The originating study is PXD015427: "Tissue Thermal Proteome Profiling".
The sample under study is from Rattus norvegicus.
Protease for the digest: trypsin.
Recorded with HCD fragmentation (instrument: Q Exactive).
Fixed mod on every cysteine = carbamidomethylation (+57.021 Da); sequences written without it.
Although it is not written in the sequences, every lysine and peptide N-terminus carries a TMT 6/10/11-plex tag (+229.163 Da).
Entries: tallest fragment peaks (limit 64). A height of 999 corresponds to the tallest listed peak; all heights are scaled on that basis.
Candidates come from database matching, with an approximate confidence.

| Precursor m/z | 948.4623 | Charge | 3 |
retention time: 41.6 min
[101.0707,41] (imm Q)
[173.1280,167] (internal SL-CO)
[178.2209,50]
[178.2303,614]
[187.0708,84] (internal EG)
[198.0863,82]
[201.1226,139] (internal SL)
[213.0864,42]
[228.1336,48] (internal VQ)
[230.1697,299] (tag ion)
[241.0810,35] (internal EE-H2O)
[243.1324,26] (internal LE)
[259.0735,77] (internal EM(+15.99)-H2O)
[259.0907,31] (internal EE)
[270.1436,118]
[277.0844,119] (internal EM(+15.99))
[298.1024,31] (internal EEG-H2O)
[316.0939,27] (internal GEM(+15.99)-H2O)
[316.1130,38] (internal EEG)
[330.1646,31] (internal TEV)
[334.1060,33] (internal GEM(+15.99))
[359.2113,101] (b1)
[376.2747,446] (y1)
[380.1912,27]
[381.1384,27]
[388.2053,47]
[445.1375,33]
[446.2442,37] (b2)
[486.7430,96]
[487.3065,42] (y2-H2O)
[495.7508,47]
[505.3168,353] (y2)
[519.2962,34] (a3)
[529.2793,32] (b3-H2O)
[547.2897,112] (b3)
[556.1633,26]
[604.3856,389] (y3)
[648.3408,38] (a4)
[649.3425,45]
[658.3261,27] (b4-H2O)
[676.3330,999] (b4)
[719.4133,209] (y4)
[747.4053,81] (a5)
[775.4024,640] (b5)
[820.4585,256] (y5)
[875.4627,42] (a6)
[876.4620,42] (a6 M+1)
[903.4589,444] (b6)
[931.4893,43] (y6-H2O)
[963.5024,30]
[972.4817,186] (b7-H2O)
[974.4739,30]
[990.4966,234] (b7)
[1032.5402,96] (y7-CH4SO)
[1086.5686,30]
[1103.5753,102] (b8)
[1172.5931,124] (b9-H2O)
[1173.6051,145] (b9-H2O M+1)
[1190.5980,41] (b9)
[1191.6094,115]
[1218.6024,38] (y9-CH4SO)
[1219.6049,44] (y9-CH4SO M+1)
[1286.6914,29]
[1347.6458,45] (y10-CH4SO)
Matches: {"ESTEVQSLSLEEGEM(+15.99)ETDVEK": "high, 99%"}
Modified residues: oxidation on M15
Chemical formula: C112[13C]8H197N25[15N]2O49S
Mass error: -1.1 ppm
Share of listed intensity explained: 82%
Bonds covered: 14 of 20
Source protein: A-kinase anchor protein 12 (Akap12, Q5QD51)
Position in protein: 1281-1301
Organism: Rattus norvegicus
Residues whose order the peaks leave open: L10-E16